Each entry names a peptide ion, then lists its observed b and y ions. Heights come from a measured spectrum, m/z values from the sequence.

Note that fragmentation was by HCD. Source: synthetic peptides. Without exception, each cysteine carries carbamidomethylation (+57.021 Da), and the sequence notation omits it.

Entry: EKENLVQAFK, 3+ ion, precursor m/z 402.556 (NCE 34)
147.113;100 = y1|258.145;21 = b2|294.181;98 = y2|353.218;13 = y6^2
365.218;54 = y3|387.187;4 = b3|493.277;62 = y4|501.230;24 = b4
592.345;25 = y5|614.314;25 = b5

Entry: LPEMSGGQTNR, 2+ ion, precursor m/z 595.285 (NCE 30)
175.119;4 = y1|211.144;12 = b2|289.162;2 = y2|340.187;14 = b3
360.175;2 = y7^2|390.210;3 = y3|471.227;4 = b4|538.743;100 = y10^2
558.259;2 = b5|575.290;5 = y5|632.311;19 = y6|719.343;42 = y7
850.384;46 = y8|979.426;38 = y9|1076.479;10 = y10

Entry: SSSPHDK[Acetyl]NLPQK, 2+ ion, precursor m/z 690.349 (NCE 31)
147.113;12 = y1|175.071;1 = b2|275.171;5 = y2|372.224;65 = y3
448.199;2 = b8^2|485.308;6 = y4|496.215;6 = b5|504.741;5 = b9^2
511.275;30 = y8^2|559.801;100 = y9^2|599.351;2 = y5|603.317;16 = y10^2
611.242;8 = b6|646.833;5 = y11^2|769.457;10 = y6|781.348;6 = b7
884.484;21 = y7|895.390;19 = b8|1008.474;48 = b9|1021.543;13 = y8
1105.527;2 = b10|1118.595;14 = y9|1233.586;3 = b11

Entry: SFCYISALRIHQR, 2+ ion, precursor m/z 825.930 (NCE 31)
175.119;100 = y1|235.108;18 = b2|303.178;14 = y2|395.138;58 = b3
440.236;21 = y3|547.333;7 = y9^2|553.320;24 = y4|558.202;19 = b4
628.865;10 = y10^2|674.845;6 = b11^2|708.880;15 = y11^2|738.874;6 = b12^2
782.414;10 = y12^2|980.575;13 = y8|1098.540;6 = b9|1211.624;13 = b10
1348.683;19 = b11|1476.742;35 = b12

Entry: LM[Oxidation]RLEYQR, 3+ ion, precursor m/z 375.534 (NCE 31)
175.119;73 = y1|209.118;9 = b3^2|303.178;36 = y2|417.228;18 = b3
432.738;68 = y6^2|466.241;100 = y3|506.256;100 = y7^2|595.283;36 = y4
659.354;9 = b5|708.367;50 = y5

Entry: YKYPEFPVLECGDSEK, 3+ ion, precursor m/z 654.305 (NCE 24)
147.113;18 = y1|292.166;16 = b2|348.137;7 = y6^2|363.187;7 = y3
412.658;8 = y7^2|414.700;7 = b6^2|455.229;9 = b3|463.226;70 = b7^2
469.200;25 = y8^2|478.214;5 = y4|512.761;36 = b8^2|535.236;21 = y5
567.261;100 = y10^2|569.303;23 = b9^2|633.824;11 = b10^2|640.795;17 = y11^2
681.324;20 = b5|695.266;56 = y6|713.839;7 = b11^2|753.843;11 = y13^2
824.309;73 = y7|828.393;58 = b6|835.374;20 = y14^2|937.393;95 = y8
1024.514;38 = b8|1036.462;19 = y9|1133.514;21 = y10|1137.598;11 = b9

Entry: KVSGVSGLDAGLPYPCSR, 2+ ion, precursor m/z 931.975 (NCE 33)
175.119;7 = y1|228.171;9 = b2|262.151;4 = y2|315.203;11 = b3
372.224;3 = b4|422.182;3 = y3|471.293;18 = b5|519.234;50 = y4
558.325;7 = b6|615.346;3 = b7|682.298;7 = y5|728.430;9 = b8
779.350;100 = y6|818.393;3 = y16^2|843.457;14 = b9|892.435;10 = y7
914.494;9 = b10|949.456;30 = y8|971.516;4 = b11|1020.493;63 = y9
1084.600;17 = b12|1135.520;36 = y10|1248.604;9 = y11|1305.626;30 = y12
1344.716;6 = b14|1392.658;56 = y13|1491.726;5 = y14|1548.748;10 = y15
1635.780;20 = y16|1734.848;4 = y17

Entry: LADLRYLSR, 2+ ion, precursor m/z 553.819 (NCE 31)
175.119;7 = y1|185.128;3 = b2|262.151;1 = y2|300.155;3 = b3
347.703;1 = y5^2|404.245;100 = y6^2|461.759;4 = y7^2|497.277;2 = y8^2
538.298;6 = y4|569.341;2 = b5|845.488;2 = b7|932.520;4 = b8

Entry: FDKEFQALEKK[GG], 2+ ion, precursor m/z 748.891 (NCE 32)
261.156;83 = y1|263.103;8 = b2|389.251;100 = y2|391.198;25 = b3
518.293;50 = y3|520.240;74 = b4|617.843;59 = y9^2|631.377;32 = y4
667.309;17 = b5|675.357;14 = y10^2|702.414;60 = y5|795.367;11 = b6
830.473;26 = y6|866.404;12 = b7|977.541;77 = y7|979.488;15 = b8
1106.584;49 = y8|1108.531;22 = b9

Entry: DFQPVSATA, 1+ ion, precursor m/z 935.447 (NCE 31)
191.103;12 = y2|263.103;38 = b2|349.172;7 = y4|391.161;58 = b3
488.214;26 = b4|545.293;100 = y6|587.282;10 = b5|673.352;2 = y7
674.314;4 = b6|745.352;5 = b7|846.399;2 = b8

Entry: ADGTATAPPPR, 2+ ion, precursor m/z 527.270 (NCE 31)
175.119;14 = y1|187.071;13 = b2|244.093;4 = b3|272.172;4 = y2
345.140;11 = b4|369.224;11 = y3|466.277;100 = y4|537.314;33 = y5
638.362;55 = y6|709.399;32 = y7|867.468;4 = y9

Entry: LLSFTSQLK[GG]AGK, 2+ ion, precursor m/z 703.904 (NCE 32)
147.113;22 = y1|204.134;34 = y2|227.175;47 = b2|275.171;30 = y3
314.207;20 = b3|473.769;6 = y8^2|517.309;43 = y4|590.820;12 = y10^2
630.393;23 = y5|647.362;7 = y11^2|758.452;12 = y6|845.484;64 = y7
946.532;78 = y8|1093.600;37 = y9|1180.632;100 = y10

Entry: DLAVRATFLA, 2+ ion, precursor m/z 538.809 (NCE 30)
203.139;23 = y2|229.118;26 = b2|300.155;11 = b3|350.207;3 = y3
364.208;5 = b7^2|399.224;1 = b4|437.743;3 = b8^2|481.295;1 = y9^2
555.325;3 = b5|626.362;3 = b6|678.393;8 = y6|727.410;19 = b7
777.462;17 = y7|848.499;40 = y8|874.478;100 = b8|987.562;12 = b9

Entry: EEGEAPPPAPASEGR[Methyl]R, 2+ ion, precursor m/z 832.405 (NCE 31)
175.119;4 = y1|402.257;7 = y3|477.759;3 = y9^2|516.194;3 = b5
526.286;10 = y10^2|574.812;100 = y11^2|610.331;40 = y12^2|674.852;3 = y13^2
703.363;44 = y14^2|767.884;22 = y15^2|1051.564;10 = y10|1148.617;11 = y11
1489.692;4 = b15